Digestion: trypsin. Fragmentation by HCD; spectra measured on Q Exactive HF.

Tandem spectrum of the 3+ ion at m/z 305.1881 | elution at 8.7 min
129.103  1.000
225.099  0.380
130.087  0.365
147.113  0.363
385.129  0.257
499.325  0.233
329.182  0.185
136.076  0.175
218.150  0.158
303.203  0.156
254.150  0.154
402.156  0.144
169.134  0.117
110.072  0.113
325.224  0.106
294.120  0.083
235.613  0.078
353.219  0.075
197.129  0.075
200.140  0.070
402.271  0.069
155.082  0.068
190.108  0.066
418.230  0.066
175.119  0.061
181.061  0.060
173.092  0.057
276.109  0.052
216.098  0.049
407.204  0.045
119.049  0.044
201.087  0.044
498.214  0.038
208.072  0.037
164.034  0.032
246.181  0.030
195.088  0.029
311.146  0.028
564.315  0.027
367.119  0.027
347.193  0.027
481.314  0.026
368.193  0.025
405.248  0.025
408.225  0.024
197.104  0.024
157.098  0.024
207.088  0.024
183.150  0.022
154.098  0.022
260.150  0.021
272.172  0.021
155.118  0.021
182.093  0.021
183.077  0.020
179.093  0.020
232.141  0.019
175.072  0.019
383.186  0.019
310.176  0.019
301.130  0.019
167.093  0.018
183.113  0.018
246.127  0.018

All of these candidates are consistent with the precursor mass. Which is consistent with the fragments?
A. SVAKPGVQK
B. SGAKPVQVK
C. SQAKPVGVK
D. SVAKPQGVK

C, SQAKPVGVK. Matching b and y ions: 1 for A, 3 for B, 6 for C and 3 for D.

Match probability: 99%
Peak labels:
129.10: y1-H2O
130.09: y1-NH3
147.11: y1
499.33: y5
303.20: y3
254.15: int(PVG)
325.22: int(KPV)
353.22: int(PVGV)
402.27: y4
216.10: b2
246.18: y2
405.25: y8-NH3^2